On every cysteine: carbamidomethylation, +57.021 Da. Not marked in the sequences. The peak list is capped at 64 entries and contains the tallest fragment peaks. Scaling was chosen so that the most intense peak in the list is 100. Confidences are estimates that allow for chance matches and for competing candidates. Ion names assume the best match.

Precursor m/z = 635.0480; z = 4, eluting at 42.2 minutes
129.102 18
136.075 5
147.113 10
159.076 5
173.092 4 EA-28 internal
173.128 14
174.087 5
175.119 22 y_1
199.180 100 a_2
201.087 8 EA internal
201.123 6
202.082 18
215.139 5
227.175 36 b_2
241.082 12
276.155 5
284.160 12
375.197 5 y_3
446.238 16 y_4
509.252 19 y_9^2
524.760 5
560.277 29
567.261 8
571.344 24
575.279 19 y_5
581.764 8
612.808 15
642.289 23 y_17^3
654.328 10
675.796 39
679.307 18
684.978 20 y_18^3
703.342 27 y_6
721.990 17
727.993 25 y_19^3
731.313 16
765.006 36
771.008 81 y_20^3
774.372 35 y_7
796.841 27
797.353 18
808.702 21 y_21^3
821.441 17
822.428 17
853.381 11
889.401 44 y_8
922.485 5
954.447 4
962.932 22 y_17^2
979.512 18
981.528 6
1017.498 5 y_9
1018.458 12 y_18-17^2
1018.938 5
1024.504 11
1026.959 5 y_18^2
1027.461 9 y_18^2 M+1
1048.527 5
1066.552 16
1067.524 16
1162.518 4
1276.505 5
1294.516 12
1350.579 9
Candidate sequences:
- LLEEQGSSREEFDKDAQEAAER (confidence 99%)
Molecular formula: C104H165N31O43
Monoisotopic mass: 2536.1678 Da
Error: -1.9 ppm
Explained intensity: 51%
Measured neutral mass: 2536.163 Da

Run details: Digestion enzyme: trypsin. Run on Q Exactive, fragmented with HCD.